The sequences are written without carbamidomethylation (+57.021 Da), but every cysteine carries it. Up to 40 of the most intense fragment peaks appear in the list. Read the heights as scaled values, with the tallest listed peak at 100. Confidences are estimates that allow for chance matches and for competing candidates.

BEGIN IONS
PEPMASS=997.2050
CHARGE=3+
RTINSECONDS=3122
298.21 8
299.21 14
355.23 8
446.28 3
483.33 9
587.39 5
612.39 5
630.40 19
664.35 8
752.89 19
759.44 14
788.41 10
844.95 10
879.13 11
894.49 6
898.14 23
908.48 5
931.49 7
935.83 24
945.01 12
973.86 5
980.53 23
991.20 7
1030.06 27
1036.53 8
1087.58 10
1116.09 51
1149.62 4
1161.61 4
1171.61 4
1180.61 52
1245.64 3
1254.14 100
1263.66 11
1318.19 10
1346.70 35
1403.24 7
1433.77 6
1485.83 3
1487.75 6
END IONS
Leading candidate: ALIGKFEGDVATVLAPGGEREYEVITVR (99%)
Mods: none; Elemental formula: C134H217N35O42; Calculated monoisotopic mass: 2988.5920 Da; Error: +0.4 ppm; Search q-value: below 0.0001; Source protein: Transcription elongation factor GreA (greA1, Q0K8Y1); Taxon: Cupriavidus necator; Precursor neutral mass: 2988.593 Da; Order not fixed by the main ion series: A1-L2, P16-E23, V24-R28
Peaks accounted for:
m/z 298.21: b3
m/z 299.21: int. IGK
m/z 355.23: b4
m/z 446.28: int. IGKF
m/z 483.33: b5
m/z 587.39: y5
m/z 612.39: b6-H2O
m/z 630.40: b6
m/z 752.89: y13²⁺
m/z 759.44: b7
m/z 788.41: y14²⁺
m/z 844.95: y15²⁺
m/z 894.49: y16²⁺
m/z 898.14: y25³⁺
m/z 931.49: b9
m/z 935.83: y26³⁺
m/z 945.01: y17²⁺
m/z 980.53: y18²⁺
m/z 991.20: p-H2O³⁺
m/z 1030.06: y19²⁺
m/z 1087.58: y20²⁺
m/z 1116.09: y21²⁺
m/z 1171.61: y22-H2O²⁺
m/z 1180.61: y22²⁺
m/z 1254.14: y23²⁺
m/z 1318.19: y24²⁺
m/z 1346.70: y25²⁺
m/z 1403.24: y26²⁺
m/z 1485.83: b15
m/z 1487.75: y13-NH3
Apparently also in the isolation window: TLSEEGINIQMISTSEIK, 2+, precursor 997.01. Ions: y6 664.35, y8 908.48, y9 1036.53, y10 1149.62, y11 1263.66, y13 1433.77

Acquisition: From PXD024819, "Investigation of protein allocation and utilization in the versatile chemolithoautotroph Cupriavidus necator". The material is from Cupriavidus necator H16. Sample details: strain: H16 (DSM 428); genome: GCA_000009285.2; material: whole cells; setting: chemostat steady state; medium: minimal medium, ammonium limitation (fructose carbon source); dilution rate: 0.20 per hour. The digest was prepared with trypsin. The fragmentation method was HCD, and the measurements were made on Q Exactive HF.